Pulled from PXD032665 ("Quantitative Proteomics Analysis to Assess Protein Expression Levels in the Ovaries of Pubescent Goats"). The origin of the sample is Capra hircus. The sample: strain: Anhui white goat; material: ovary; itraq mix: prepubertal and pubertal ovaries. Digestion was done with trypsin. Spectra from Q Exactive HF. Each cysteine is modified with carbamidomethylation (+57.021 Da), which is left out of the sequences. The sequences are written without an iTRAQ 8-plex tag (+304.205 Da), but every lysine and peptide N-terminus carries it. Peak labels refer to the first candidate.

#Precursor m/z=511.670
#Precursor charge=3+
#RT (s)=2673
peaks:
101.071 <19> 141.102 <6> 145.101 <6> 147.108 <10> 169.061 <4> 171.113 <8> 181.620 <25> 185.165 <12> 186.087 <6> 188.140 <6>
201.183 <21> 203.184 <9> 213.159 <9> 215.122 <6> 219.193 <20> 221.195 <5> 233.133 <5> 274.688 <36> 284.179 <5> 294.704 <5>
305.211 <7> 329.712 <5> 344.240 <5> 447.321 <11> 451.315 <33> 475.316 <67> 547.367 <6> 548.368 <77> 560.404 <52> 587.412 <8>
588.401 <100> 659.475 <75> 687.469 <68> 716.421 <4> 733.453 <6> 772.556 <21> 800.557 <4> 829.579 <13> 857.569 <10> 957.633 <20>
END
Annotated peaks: y1 +K (451.315), y2 +P (548.368), y2++ (274.688), y4 +QG (733.453), b2 +GL (475.316), b3 +L (588.401), b4 +V (687.469), b5 +L (800.557), y4-NH3 (716.421), a2 (447.321), a3 (560.404), a4 (659.475), a5 (772.556), int(LV-CO) (185.165), int(QG) (186.087), int(LV) (213.159), imm Q (101.071), whole tag (305.211)
Peptide call: GLLVLQGPK
ID confidence: very strong, 99%
Close rivals: none
Modified residues: only the fixed ones
Formula: C57[13C]14H125N17[15N]2O17
Monoisotopic mass: 1531.9911 Da
Explained intensity: 75%
Cleavages seen: 6 of 8
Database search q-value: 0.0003
Observed mass: 1531.988 Da
Stretches of unproven order: G1-L2, Q6-G7